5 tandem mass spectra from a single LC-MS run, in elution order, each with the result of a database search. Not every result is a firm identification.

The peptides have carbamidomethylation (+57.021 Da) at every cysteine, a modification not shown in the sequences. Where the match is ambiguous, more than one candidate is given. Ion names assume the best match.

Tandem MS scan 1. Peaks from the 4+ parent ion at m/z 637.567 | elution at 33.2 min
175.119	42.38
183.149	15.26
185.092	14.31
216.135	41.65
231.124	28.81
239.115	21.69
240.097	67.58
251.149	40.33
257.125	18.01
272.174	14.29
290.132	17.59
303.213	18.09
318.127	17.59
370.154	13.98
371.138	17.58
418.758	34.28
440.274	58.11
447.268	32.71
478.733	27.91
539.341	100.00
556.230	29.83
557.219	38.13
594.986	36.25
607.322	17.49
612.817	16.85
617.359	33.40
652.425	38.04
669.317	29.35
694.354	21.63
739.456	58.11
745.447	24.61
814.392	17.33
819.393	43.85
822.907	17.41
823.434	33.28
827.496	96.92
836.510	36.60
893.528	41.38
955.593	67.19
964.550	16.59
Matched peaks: 303.21 y2 +RK, 440.27 y3 +H, 539.34 y4 +V, 652.43 y5 +I, 739.46 y6 +S, 836.51 y7 +P, 418.76 y7 2+, 893.53 y8 +G, 447.27 y8 2+, 612.82 y11 2+ +DES, 694.35 y12 2+ +Y, 822.91 y14 2+ +QE, 257.13 b2 +QQ, 814.39 y14-NH3 2+, 239.12 b2-H2O, 240.10 b2-NH3, 370.15 b3-H2O, 371.14 b3-NH3, 556.23 b4-H2O, 557.22 b4-NH3, 669.32 b5-H2O, 185.09 internal PS, 216.14 internal SK, 290.13 internal MW-CO, 318.13 internal MW
Top candidate: QQMWISKQEYDESGPSIVHRK isolated at M+1
Posterior probability: 0.90
Explained intensity: 60%

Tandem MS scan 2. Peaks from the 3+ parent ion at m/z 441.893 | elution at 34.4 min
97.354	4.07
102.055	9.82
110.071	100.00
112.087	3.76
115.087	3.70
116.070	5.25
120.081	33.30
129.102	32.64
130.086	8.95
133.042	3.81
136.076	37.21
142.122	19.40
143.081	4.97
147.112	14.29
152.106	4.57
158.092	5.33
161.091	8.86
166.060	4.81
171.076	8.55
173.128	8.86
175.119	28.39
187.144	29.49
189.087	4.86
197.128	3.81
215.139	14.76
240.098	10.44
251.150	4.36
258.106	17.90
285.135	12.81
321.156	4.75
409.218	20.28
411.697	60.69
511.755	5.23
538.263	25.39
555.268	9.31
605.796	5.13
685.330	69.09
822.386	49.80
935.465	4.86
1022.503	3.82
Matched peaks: 175.12 y1 +R, 409.22 y3 +AY, 538.26 y4 +E, 685.33 y5 +F, 822.39 y6 +H, 411.70 y6 2+, 935.47 y7 +I, 1022.50 y8 +S, 511.76 y8 2+, 555.27 y9 2+ +S, 605.80 y10 2+ +T, 215.14 b2 +IT, 158.09 y1-NH3, 321.16 y2-NH3, 197.13 b2-H2O, 187.14 a2, 161.09 internal TS-CO, 171.08 internal TS-H2O, 189.09 internal TS, 251.15 internal IH, 285.14 internal HF, 102.06 immonium E, 110.07 immonium H, 112.09 immonium R-NH3, 120.08 immonium F, 136.08 immonium Y
Top candidate: ITSSIHFEAYR
Posterior probability: 0.99
Explained intensity: 80%
Species: Homo sapiens

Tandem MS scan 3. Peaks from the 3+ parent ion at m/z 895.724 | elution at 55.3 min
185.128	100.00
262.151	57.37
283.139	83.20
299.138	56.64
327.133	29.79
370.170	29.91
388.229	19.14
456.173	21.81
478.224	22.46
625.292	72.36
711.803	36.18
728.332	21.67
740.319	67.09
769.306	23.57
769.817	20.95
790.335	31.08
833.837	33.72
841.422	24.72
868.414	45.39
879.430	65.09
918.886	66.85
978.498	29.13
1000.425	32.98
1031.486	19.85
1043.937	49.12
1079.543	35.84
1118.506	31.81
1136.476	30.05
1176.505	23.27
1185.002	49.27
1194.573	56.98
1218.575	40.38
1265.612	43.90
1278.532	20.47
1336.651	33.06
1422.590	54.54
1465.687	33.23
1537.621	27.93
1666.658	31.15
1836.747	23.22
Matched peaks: 262.15 y2 +SR, 478.22 y4 +SE, 625.29 y5 +F, 740.32 y6 +D, 868.41 y7 +K, 1031.49 y8 +Y, 1118.51 y9 +S, 1278.53 y10 +C, 1422.59 y12 +GS, 711.80 y12 2+, 1537.62 y13 +D, 769.31 y13 2+, 1666.66 y14 +E, 833.84 y14 2+, 918.89 y16 2+ +GL, 1000.43 y17 2+ +Y, 1043.94 y18 2+ +S, 1136.48 y20 2+ +GQ, 1185.00 y21 2+ +P, 790.34 y21 3+, 185.13 b2 +AI, 283.14 internal PGQ, 370.17 internal PGQS
Top candidate: AIMPGQSYGLEDGSCSYKDFSESR isolated at M+1
Posterior probability: 0.90
Explained intensity: 64%
Species: Homo sapiens

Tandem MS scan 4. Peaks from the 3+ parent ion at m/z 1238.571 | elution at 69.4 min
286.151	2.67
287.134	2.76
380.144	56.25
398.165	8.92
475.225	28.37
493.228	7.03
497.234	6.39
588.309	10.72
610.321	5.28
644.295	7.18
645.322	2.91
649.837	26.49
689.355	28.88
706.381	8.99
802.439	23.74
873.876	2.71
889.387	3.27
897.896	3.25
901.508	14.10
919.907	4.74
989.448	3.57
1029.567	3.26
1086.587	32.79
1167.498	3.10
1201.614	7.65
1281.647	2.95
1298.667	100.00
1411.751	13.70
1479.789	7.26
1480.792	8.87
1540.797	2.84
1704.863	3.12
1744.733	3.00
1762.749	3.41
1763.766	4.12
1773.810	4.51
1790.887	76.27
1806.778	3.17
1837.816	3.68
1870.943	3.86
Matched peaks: 475.23 y4, 588.31 y5 +I, 689.36 y6 +T, 802.44 y7 +I, 901.51 y8 +V, 1029.57 y9 +Q, 1086.59 y10 +G, 1201.61 y11 +D, 1298.67 y12 +P, 649.84 y12 2+, 1411.75 y13 +L, 706.38 y13 2+, 1540.80 y14 +E, 1790.89 y16 +SY, 286.15 y2-H2O, 287.13 y2-NH3, 1281.65 y12-NH3, 380.14 internal SYE, 398.17 internal PDGQ, 493.23 internal SYEL, 497.23 internal PDGQV, 610.32 internal PDGQVI
Top candidate: [Acetyl]-LDSEQEMAMAASSSSVEKSYELPDGQVITIGNER
Posterior probability: 0.90
Explained intensity: 86%
Species: Homo sapiens

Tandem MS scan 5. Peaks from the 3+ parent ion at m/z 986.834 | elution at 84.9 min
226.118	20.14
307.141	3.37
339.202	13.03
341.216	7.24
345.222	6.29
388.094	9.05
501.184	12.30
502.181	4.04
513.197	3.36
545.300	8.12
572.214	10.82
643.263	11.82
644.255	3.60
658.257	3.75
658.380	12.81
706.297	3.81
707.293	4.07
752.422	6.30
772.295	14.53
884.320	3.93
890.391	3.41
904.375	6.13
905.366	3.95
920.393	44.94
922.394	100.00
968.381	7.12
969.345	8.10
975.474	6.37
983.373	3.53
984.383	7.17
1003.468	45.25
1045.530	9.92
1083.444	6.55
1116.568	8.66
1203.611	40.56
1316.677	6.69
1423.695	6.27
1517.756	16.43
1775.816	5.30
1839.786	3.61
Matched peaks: 345.22 y3 +AVR, 545.30 y5 +AE, 658.38 y6 +I, 1045.53 y9 +CQV, 1116.57 y10 +A, 1203.61 y11 +S, 1316.68 y12 +I, 1517.76 y14 +SN, 890.39 b9, 1003.47 b10 +I, 1423.70 b14-NH3, 339.20 internal IPQ, 341.22 internal QLV
Top candidate: KEGTDSSQGIPQLVSNISACQVIAEAVR isolated at M+1
Posterior probability: 0.75
Other candidates: KEGTDSSQGIPQ[Deamidated]LVSNISACQVIAEAVR, 0.10
Species: Homo sapiens

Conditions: Organism of origin: Homo sapiens. Fragmentation | HCD.